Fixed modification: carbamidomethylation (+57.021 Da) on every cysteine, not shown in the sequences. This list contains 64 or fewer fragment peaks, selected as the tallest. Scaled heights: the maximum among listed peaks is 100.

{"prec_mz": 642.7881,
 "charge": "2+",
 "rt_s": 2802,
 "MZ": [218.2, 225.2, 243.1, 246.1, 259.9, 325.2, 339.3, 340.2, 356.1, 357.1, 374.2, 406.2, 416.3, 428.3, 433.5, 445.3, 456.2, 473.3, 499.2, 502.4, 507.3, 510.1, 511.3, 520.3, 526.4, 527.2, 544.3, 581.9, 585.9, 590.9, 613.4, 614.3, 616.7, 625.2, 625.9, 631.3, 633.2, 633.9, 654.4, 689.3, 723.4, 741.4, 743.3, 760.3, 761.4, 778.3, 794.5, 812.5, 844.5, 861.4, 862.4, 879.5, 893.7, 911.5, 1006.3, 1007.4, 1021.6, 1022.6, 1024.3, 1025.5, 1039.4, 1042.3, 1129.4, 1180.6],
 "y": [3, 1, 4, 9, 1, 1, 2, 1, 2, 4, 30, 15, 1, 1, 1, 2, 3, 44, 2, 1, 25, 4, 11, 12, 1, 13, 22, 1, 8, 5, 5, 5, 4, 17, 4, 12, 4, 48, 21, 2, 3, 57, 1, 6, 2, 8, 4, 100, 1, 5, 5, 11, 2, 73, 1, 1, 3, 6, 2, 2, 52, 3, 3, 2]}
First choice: NMQVASFTYSH
Estimated probability: 99%
PTMs: none; Molecular formula: C56H81N15O18S; Monoisotopic mass: 1283.5605 Da; Error: +0.9 ppm; Matched intensity: 87%; Backbone bonds with an ion: 9 of 10; Precursor neutral mass: 1283.562 Da; Peptide ends: one end was not made by the enzyme
Fragment matches: 243.1 y2; 406.2 y3; 507.3 y4; 654.4 y5; 741.4 y6; 812.5 y7; 911.5 y8; 1039.4 y9; 520.3 y9(2+); 585.9 y10(2+); 246.1 b2; 374.2 b3; 473.3 b4; 544.3 b5; 631.3 b6; 778.3 b7; 879.5 b8; 723.4 y6-H2O; 794.5 y7-H2O; 1021.6 y9-H2O; 1022.6 y9-NH3; 511.3 y9-H2O(2+); 357.1 b3-NH3; 527.2 b5-NH3; 613.4 b6-H2O; 614.3 b6-NH3; 861.4 b8-H2O; 218.2 a2; 445.3 a4; 633.9 prec-H2O(2+)

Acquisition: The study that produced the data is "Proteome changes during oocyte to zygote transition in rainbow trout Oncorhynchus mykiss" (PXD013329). Species of origin: Oncorhynchus mykiss. Recorded for this sample: material: egg; extract: 1% SDS lysate, in-gel trypsin digest. Digestion: trypsin. Spectra from LTQ Orbitrap Elite, fragmentation method CID. The fragment scans are low resolution (about ±0.5 m/z).